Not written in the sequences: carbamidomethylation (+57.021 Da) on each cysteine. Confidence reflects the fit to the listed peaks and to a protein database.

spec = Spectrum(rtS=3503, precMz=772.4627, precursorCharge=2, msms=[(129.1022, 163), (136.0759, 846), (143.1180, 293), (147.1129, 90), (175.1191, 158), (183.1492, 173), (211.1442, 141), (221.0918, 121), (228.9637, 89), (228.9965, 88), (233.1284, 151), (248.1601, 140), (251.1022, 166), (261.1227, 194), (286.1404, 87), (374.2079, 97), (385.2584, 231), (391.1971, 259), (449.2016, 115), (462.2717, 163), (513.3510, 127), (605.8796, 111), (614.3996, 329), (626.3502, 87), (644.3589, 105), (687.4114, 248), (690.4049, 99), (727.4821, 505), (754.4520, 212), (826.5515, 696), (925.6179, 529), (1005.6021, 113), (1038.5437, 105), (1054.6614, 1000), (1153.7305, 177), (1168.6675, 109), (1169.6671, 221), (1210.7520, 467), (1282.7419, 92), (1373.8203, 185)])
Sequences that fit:
#1 GIYGVEVVITKPLR, 99%
Share of listed intensity explained: 73%
Cleavages seen: 11 of 13
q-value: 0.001
Specificity: one end was not made by the enzyme
Order taken from the database: G1-I2, P12-L13
Peak labels: 175.1191 y1; 385.2584 y3; 513.3510 y4; 614.3996 y5; 727.4821 y6; 826.5515 y7; 925.6179 y8; 1054.6614 y9; 1153.7305 y10; 1210.7520 y11; 605.8796 y11^2; 1373.8203 y12; 687.4114 y12^2; 391.1971 b4; 143.1180 a2; 183.1492 int(PL-CO); 211.1442 int(PL); 221.0918 int(YG); 286.1404 int(GVE); 449.2016 int(YGVE); 136.0759 Imm-Y

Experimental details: Conditions of this sample: organism: Metallosphaera javensis; material: whole cells; treatment: none (host monoculture). Enzyme used for proteolysis: trypsin. For these measurements the instrument was Orbitrap Exploris 480 and fragmentation was done by HCD.